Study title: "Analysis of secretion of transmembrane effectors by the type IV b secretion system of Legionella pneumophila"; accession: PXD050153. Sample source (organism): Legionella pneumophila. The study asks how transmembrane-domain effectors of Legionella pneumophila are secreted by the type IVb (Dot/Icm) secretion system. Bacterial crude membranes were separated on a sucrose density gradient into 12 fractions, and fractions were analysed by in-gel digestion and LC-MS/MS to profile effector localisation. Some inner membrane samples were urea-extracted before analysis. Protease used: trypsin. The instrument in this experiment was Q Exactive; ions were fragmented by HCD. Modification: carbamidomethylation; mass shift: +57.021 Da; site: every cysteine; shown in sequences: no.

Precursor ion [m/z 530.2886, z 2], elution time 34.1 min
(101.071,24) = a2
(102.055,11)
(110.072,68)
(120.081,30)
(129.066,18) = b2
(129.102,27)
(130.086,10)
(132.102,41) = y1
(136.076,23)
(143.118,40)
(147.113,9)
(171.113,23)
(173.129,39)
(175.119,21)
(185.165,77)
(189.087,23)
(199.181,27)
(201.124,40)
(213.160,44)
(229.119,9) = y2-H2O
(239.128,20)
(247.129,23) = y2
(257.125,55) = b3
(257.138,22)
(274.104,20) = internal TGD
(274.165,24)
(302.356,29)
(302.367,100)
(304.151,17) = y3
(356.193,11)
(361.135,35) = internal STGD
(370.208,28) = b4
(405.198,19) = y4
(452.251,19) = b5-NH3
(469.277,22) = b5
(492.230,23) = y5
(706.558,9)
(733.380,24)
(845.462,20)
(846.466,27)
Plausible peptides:
- AGQLVVSTGDL (secure)
Formula: C45H78N12O17 | Precursor mass error: +1.8 ppm | Observed mass: 1058.563 Da | Termini: one end was not made by the enzyme